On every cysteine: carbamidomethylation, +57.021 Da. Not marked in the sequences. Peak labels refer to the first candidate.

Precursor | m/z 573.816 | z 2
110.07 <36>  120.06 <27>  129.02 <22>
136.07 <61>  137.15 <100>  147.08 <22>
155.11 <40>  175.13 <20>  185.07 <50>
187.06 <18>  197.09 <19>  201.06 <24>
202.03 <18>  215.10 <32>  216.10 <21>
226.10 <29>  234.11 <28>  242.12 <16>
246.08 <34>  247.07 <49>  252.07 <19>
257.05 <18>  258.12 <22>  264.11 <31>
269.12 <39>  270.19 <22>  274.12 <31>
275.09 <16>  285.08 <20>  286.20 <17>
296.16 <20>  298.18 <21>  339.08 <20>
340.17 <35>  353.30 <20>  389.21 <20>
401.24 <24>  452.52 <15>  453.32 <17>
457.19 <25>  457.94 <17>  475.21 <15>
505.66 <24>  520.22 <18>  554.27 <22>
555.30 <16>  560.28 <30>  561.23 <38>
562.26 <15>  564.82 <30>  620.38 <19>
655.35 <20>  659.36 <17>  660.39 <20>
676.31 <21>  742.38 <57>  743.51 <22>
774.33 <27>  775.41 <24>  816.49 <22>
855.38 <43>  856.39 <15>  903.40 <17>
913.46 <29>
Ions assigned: 155.11 y1; 269.12 y2; 340.17 y3; 453.32 y4; 554.27 y5; 655.35 y6; 742.38 y7; 855.38 y8; 137.15 y1-18; 252.07 y2-17; 274.12 b2-18; 475.21 b4-17; 676.31 b6-18; 264.11 a2; 564.82 p-18^2; 136.07 imm Y; 743.51 y7 13C; 856.39 y8 13C
Candidates:
1. QYLSTTLANK[+8.0142], 0.99
PTMs: a heavy SILAC label on K10
Share of listed intensity explained: 36%
Backbone bonds with an ion: 8 of 9
Protein: Microphthalmia-associated transcription factor (MITF, O75030)
Residues: 141-150
Taxon: Homo sapiens
Measured neutral mass: 1145.617 Da
Residues the ladder does not order: Q1-Y2

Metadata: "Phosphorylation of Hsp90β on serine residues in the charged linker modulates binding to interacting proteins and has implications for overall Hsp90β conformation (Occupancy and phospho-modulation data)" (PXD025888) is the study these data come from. This sample is of Homo sapiens origin. MS instrument: Orbitrap Fusion. Fragment masses are of low resolution, good to about 0.5 m/z.